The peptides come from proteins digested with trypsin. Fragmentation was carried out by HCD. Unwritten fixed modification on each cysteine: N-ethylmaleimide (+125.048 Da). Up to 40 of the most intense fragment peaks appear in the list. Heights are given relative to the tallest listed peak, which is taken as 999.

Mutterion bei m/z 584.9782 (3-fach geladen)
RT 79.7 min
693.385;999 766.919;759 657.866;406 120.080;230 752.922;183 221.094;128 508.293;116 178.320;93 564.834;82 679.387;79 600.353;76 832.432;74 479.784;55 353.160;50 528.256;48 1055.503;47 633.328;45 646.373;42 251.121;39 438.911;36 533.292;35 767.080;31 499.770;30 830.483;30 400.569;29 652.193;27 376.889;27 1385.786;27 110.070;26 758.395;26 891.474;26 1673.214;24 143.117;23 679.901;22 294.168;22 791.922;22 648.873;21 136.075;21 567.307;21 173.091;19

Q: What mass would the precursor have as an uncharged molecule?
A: The neutral mass is 1751.913 Da, from (m/z − 1.00728) × 3.

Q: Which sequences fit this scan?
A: HRPIGIGVQGLADAFMA
Assignment confidence: 0.99
Runners-up: -

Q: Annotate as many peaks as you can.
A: immonium H = 110.070, immonium F = 120.080, y2 = 221.094, b2 = 294.168, b9++ = 479.784, b10++ = 508.293, b11++ = 564.834, b12++ = 600.353, b13++ = 657.866, b14++ = 693.385, b15-NH3++ = 758.395, b15++ = 766.919, b16++ = 832.432

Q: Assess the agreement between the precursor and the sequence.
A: With a calculated m/z of 584.9786, the error comes to -0.8 ppm.

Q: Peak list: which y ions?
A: y2.

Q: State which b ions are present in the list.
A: b2, b9, b10, b11, b12, b13, b14, b15 and b16.

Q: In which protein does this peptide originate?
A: Ribonucleoside-diphosphate reductase (Rt10032_c14g5229, A0A511KLG3, Rhodotorula toruloides), residues 503 to 519; number of other genes with the same peptide: 3.